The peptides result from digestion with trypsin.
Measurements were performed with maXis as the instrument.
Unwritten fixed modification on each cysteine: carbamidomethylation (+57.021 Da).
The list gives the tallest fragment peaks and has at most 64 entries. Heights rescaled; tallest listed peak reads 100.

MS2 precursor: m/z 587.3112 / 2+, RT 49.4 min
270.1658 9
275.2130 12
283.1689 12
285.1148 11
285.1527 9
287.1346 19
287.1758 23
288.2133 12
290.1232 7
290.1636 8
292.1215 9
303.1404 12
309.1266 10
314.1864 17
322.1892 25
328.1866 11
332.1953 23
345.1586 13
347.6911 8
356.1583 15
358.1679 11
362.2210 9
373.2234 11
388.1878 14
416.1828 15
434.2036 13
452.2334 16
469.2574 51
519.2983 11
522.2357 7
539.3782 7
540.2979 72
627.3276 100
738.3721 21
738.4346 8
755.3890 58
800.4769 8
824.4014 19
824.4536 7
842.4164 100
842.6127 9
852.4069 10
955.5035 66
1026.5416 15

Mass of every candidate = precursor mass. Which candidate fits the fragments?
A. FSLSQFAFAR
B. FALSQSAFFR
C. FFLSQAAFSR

B, which is FALSQSAFFR. Matched b and y ions per candidate: 1 for A, 9 for B and 1 for C.

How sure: 99%
Identified fragments: y(7) = 842.42, y(5) = 627.33, y(4) = 540.30, y(8) = 955.50, y(6) = 755.39, y(3) = 469.26, y(2) = 322.19, b(3) = 332.20, internal-QSA = 287.13, y(7)-H2O = 824.40, b(3)-H2O = 314.19, y(3)-NH3 = 452.23, y(9) = 1026.54, internal-QSAF = 434.20